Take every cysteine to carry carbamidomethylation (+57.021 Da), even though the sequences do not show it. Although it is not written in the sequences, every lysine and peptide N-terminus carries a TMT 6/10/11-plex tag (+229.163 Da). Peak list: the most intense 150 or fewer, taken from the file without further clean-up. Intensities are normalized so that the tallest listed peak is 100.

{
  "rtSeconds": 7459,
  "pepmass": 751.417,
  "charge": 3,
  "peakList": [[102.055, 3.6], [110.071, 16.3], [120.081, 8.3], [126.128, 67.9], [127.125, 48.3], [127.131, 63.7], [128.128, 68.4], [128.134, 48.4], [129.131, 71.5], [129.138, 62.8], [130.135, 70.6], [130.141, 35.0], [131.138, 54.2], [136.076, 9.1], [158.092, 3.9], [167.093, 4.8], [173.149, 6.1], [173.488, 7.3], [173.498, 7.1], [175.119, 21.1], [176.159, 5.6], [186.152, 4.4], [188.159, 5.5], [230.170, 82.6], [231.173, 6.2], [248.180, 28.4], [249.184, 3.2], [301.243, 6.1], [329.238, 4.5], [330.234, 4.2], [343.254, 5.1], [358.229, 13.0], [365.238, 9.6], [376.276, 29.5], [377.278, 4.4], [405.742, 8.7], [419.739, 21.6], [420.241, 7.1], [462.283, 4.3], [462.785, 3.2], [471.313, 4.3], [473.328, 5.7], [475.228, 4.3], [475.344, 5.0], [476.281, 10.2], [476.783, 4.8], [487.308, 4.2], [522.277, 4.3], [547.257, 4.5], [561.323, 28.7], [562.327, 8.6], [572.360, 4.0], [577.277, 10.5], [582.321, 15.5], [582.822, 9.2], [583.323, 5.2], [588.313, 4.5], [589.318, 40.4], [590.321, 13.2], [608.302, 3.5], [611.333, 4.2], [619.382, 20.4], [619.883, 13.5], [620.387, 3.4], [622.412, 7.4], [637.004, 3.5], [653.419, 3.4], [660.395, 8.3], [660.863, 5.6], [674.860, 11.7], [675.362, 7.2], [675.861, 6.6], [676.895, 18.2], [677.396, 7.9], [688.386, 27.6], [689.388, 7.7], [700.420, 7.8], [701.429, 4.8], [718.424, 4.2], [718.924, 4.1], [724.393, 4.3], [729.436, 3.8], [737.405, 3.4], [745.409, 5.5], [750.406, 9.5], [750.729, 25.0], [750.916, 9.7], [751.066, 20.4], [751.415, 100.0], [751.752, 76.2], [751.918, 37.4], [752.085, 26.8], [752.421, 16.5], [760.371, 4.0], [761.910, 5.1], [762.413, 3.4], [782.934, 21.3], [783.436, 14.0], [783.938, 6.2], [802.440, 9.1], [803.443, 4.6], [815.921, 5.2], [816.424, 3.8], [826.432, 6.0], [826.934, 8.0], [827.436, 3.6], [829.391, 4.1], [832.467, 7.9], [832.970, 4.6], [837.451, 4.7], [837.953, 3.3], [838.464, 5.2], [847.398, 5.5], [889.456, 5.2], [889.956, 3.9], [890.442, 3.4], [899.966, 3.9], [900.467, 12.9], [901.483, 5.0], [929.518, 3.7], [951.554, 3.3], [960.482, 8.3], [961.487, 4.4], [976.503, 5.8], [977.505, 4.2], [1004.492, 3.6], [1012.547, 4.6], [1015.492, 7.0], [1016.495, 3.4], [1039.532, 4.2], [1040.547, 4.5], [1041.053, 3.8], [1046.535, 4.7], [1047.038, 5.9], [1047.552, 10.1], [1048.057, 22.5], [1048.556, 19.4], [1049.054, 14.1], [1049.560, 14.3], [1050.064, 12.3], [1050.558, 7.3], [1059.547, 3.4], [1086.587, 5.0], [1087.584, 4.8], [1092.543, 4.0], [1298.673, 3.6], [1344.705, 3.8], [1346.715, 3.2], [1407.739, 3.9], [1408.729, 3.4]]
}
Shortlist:
* D(-h2o)VYVPDDKEEFVK (probable, 85%)
Mods: dehydration on D1
Monoisotopic mass: 2251.2345 Da
Intensity explained: 63%
Measured neutral mass: 2251.229 Da
Fragment matches: y1 376.276 | y2 475.344 | y3 622.412 | y6++ 619.382 | y7++ 676.895 | y9++ 782.934 | y10++ 832.467 | b3 589.318 | b4 688.386 | b6 900.467 | b7 1015.492 | b10++ 815.921 | b11++ 889.456 | a3 561.323 | a4 660.395 | precursor-H2O+++ 745.409 | precursor+++ 751.415 | Imm-E 102.055 | Imm-F 120.081 | Imm-Y 136.076 | cleaved tag 230.170 | tag reporter 126.128 | tag reporter 127.125 | tag reporter 127.131 | tag reporter 128.128 | tag reporter 128.134 | tag reporter 129.131 | tag reporter 129.138 | tag reporter 130.135 | tag reporter 130.141 | tag reporter 131.138 | cleaved tag isotope 231.173 | y1 isotope 377.278 | a3 isotope 562.327 | b3 isotope 590.321 | y6++ isotope 619.883 | y6++ 2nd isotope 620.387 | y7++ isotope 677.396 | b4 isotope 689.388 | precursor+++ isotope 751.752 | precursor+++ 2nd isotope 752.085 | precursor+++ 3rd isotope 752.421 | y9++ isotope 783.436 | y9++ 2nd isotope 783.938 | b10++ isotope 816.424 | y10++ isotope 832.970 | b11++ isotope 889.956 | b7 isotope 1016.495

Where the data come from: The sample derives from Sus scrofa domesticus. Recorded for this sample: strain: Large White; material: myocardial tissue. The peptides result from digestion with trypsin. Acquisition: HCD on Orbitrap Fusion.